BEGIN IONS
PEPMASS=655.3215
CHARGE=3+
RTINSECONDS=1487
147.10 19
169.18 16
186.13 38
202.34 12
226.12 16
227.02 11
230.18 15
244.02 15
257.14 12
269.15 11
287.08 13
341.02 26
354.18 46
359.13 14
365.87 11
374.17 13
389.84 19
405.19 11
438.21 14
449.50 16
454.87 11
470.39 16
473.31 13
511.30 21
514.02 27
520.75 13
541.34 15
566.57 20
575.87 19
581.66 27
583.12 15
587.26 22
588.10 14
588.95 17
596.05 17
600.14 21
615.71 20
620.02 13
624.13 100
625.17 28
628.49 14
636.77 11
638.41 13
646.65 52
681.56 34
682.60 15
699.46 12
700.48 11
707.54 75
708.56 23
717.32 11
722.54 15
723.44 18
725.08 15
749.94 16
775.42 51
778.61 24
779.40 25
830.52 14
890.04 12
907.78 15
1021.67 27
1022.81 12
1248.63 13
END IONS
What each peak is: 147.10: y1 +K; 374.17: y3 +VQ; 707.54: y6 +PVH; 354.18: y6 2+; 778.61: y7 +A; 389.84: y7 2+; 1021.67: y9 +NE; 575.87: y10 2+ +E; 624.13: y11 2+ +P; 681.56: y12 2+ +N; 725.08: y13 2+ +S; 775.42: y14 2+ +T; 890.04: y16 2+ +TQ; 186.13: b2 +AN; 287.08: b3 +T; 717.32: b7; 257.14: y2-H2O; 169.18: b2-NH3; 269.15: b3-H2O; 699.46: b7-H2O; 511.30: y4 or y9 2+; 708.56: y6 M+1; 1022.81: y9 M+1
Candidate peptides:
1) ANTQTSNPENEAPVHVQK, probability 0.99
Formula: C81H130N26O31
Monoisotopic mass: 1962.9395 Da
Precursor mass error: +1.6 ppm
Bonds covered: 12 of 17
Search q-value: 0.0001
Source protein: Small ribosomal subunit protein uS9 (rpsI, A9W606)
Residues: 13-30
Residues whose order the peaks leave open: A1-N2, N10-E11, P13-H15, V16-Q17

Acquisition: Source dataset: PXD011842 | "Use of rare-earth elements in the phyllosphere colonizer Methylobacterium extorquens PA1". Organism(s): Methylorubrum extorquens PA1. Proteins were subjected to digestion with trypsin. How were the spectra acquired? On Orbitrap Fusion, using HCD. The fragment scans are low resolution (about ±0.5 m/z).